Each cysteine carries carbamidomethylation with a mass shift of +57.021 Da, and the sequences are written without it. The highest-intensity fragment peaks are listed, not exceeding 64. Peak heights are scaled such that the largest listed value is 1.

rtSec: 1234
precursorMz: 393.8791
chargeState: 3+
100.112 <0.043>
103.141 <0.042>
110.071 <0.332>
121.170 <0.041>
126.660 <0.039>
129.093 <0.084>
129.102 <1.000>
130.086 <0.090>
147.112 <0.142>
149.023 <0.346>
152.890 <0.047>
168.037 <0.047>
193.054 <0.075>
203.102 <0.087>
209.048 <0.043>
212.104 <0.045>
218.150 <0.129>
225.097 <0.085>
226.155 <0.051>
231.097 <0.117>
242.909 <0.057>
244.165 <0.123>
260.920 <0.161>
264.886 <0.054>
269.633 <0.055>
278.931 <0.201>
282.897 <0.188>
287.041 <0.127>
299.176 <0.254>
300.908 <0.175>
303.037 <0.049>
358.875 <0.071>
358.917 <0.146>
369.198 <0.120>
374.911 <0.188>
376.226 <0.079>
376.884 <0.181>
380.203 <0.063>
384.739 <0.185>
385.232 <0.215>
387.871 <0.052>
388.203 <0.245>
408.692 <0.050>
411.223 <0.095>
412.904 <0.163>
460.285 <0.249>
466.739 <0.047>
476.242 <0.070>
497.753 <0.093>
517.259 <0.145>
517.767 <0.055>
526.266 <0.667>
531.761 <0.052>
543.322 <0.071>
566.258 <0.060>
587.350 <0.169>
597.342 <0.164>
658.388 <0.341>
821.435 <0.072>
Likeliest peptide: KTESHHK[+114.0429]AK (secure, 99%)
Elemental formula: C49H82N18O16 | Theoretical neutral mass: 1178.6156 Da | Mass error: -0.1 ppm | Intensity explained: 44% | Neutral mass: 1178.615 Da | Residues whose order the peaks leave open: T2-E3, S4-H5
Matched peaks:
110.071 → H immonium
129.102 → y1-H2O
130.086 → y1-NH3
147.112 → y1
218.150 → y2
299.176 → y4^2+
387.871 → p-H2O^3+
388.203 → p-NH3^3+
411.223 → y6^2+
460.285 → y3
466.739 → y7-H2O^2+
517.259 → b8^2+
526.266 → y8^2+
566.258 → b5-NH3
597.342 → y4
821.435 → y6

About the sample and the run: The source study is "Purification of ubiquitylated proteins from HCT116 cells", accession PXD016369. Biological source: Homo sapiens. The study asks which proteins become ubiquitylated when human colon carcinoma cells are exposed to hyperosmotic stress. HCT116 cells were treated with 0.2 M sucrose for 0, 15 or 30 min in two biological replicate experiments, and di-Gly (ubiquitin remnant) peptides were profiled label-free. The sample: strain: HCT116; material: cells; health: colon carcinoma; treatment: untreated; dose: 0 M; time: 0 min; extract: di-Gly peptide enrichment of TUBE-captured ubiquitylated proteins. Enzyme: trypsin. Acquisition instrument: Q Exactive.